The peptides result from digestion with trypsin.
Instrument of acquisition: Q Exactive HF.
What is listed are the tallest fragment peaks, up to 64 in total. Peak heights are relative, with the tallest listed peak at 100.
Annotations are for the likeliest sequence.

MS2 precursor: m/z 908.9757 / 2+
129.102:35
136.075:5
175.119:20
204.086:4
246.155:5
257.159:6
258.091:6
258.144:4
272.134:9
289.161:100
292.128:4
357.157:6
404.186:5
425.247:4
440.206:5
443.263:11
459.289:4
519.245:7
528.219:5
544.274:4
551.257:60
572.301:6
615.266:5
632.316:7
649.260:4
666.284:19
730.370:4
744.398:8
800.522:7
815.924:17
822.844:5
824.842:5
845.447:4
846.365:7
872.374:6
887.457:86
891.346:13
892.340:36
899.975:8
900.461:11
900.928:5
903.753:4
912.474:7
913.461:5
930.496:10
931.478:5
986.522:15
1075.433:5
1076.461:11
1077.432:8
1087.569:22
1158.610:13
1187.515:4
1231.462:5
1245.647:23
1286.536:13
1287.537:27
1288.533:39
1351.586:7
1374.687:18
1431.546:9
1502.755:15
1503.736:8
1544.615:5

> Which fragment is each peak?
175.119 y1, 246.155 y2, 887.457 y8, 986.522 y9, 1087.569 y10, 1158.610 y11, 1245.647 y12, 1374.687 y13, 1502.755 y14, 815.924 y15(2+), 443.263 b4, 572.301 b5, 730.370 b7, 930.496 b9, 425.247 b4-18, 912.474 b9-18, 913.461 b9-17, 899.975 p-18(2+), 900.461 p-17(2+)

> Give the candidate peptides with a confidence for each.
SVKQESATVPSSLQEAR
How sure: 0.99
Alternatives: n/a

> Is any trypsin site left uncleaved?
Number missed: 1, directly after K3.

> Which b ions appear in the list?
b4, b5, b7 and b9.

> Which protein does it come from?
Nesprin-1 (A0A7M7IQN9), residues 3823 to 3839; the same sequence is also encoded elsewhere (other genes: 11).